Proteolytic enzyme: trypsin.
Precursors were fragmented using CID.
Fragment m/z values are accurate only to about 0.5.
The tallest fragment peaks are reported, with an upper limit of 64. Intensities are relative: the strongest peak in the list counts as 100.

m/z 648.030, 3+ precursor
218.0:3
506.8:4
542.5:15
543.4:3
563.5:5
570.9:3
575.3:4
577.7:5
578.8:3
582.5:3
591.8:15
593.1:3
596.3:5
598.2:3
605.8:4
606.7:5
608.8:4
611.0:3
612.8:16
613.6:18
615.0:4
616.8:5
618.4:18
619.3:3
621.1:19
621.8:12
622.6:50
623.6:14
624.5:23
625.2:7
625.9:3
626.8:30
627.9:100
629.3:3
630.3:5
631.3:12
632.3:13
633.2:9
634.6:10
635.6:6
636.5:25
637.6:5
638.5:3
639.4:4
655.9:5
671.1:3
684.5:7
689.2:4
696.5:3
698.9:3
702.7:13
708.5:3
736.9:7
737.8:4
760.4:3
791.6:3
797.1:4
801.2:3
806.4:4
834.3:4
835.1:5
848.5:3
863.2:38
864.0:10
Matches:
1. [+57.0215]-GSRVEIEAIAVQGPFIKA (toss-up)
Measured neutral mass: 1941.068 Da
What each peak is: 542.5: b10++ | 575.3: y5 | 591.8: b11++ | 613.6: y12-H2O++ | 618.4: b17+++ | 622.6: y12++ | 632.3: y6 | 760.4: y7 | 863.2: b16++